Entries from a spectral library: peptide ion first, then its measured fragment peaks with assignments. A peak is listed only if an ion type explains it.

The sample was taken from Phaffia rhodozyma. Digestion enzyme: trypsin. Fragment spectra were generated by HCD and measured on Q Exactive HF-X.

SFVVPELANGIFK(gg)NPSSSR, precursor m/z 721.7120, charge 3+
120.081 17.4 Imm-F
171.149 7.2 int(VV-CO)
175.119 8.8 y1
197.128 2.7 int(VP)
199.107 8.1 int(PE-CO)
199.144 2.6 int(VV)
207.113 60.6 a2
227.102 24.5 int(PE)
233.165 5.2 int(IF-CO)
235.107 100.0 b2
243.109 21.6 int(ANG)
261.160 6.4 int(IF)
262.150 3.5 y2
326.170 3.7 int(VPE)
334.176 79.0 b3
340.186 18.5 int(PEL)
349.182 6.9 y3
405.248 4.6 a4
411.223 9.9 int(PELA)
433.244 8.0 b4
436.213 3.6 y4
518.761 3.2 y8 2+
525.266 5.0 int(PELAN)
533.267 34.3 y5
582.286 3.8 int(PELANG)
647.310 26.4 y6
752.898 5.3 y13 2+
856.937 4.1 y15-H2O 2+
857.432 11.3 y15-NH3 2+
865.944 37.0 y15 2+
889.447 12.6 y7
915.474 4.3 y16 2+
915.980 5.4 y16 2+ iso1
1036.516 28.5 y8
1149.600 5.5 y9
1206.621 14.2 y10
1320.665 15.0 y11
1391.702 11.7 y12
1504.774 3.0 y13
Confidence: almost certain

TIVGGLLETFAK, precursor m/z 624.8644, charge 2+
129.102 1.6 y1-H2O
147.113 1.4 y1
157.097 2.2 int(VG)
187.144 100.0 a2
214.118 2.3 int(VGG)
215.139 41.3 b2
218.150 3.0 y2
228.134 2.1 int(GGL)
314.207 2.4 b3
327.202 1.7 int(IVGG)
365.218 4.4 y3
410.239 1.4 b5-H2O
466.265 9.0 y4
577.298 1.4 y5-H2O
595.307 6.7 y5
708.391 7.6 y6
821.476 2.4 y7
878.497 7.7 y8
935.519 26.7 y9
1016.577 1.3 y10-H2O
1034.587 37.2 y10
Confidence: almost certain

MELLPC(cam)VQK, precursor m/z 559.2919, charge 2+
129.102 15.5 y1-H2O
130.086 6.0 y1-NH3
147.113 8.4 y1
183.149 3.0 int(LP-CO)
199.181 7.1 int(LL-CO)
211.144 3.2 int(LP)
215.139 3.6 int(EL-CO)
227.175 3.1 int(LL)
228.134 3.4 int(VQ)
230.095 2.9 int(PC(cam)-CO)
233.095 46.6 a2
243.134 4.8 int(EL)
257.161 4.6 y2-H2O
258.090 13.7 int(PC(cam))
258.144 6.5 y2-NH3
261.090 96.1 b2
275.171 6.1 y2
316.166 6.6 y5 2+
357.158 14.1 int(PC(cam)V)
374.174 38.1 b3
374.238 10.5 y3
470.242 3.0 int(LPC(cam)V)
485.217 13.5 int(PC(cam)VQ)
534.270 5.9 y4
631.323 100.0 y5
744.407 19.2 y6
857.493 19.6 y7
986.536 8.4 y8
Confidence: almost certain

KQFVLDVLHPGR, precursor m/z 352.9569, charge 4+
110.072 49.1 Imm-H
120.081 73.8 b2-H2O 2+
158.092 11.1 y1-NH3
175.119 100.0 y1
233.630 25.4 y4 2+
290.172 16.7 y5 2+
329.193 82.6 y3
397.221 12.2 y7 2+
404.229 25.5 b3
466.252 50.9 y4
503.299 28.3 b4
579.339 23.1 y5
Confidence: almost certain

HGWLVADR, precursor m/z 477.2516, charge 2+
110.072 100.0 Imm-H
158.092 12.0 y1-NH3
167.093 17.2 a2
175.119 77.7 y1
195.088 56.1 b2
273.119 3.8 y2-NH3
357.192 4.1 int(GWL)
361.180 5.0 y3
363.156 5.5 b3-H2O
381.167 9.4 b3
460.249 8.1 y4
468.245 10.2 prec-H2O 2+
494.251 5.0 b4
573.335 17.1 y5
759.415 30.7 y6
816.436 58.6 y7
Confidence: almost certain

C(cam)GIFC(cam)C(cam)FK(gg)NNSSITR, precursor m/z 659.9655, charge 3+
120.081 100.0 Imm-F
133.043 12.6 a1
175.119 20.0 y1
218.059 31.6 b2
276.167 10.4 y2
303.149 8.1 a3
331.143 32.5 b3
371.240 14.4 y3-H2O
476.284 13.6 y4
563.316 17.7 y5
677.359 14.1 y6
791.402 31.1 y7
1033.541 8.4 y8
1180.601 9.0 y9
1340.642 5.2 y10
Confidence: almost certain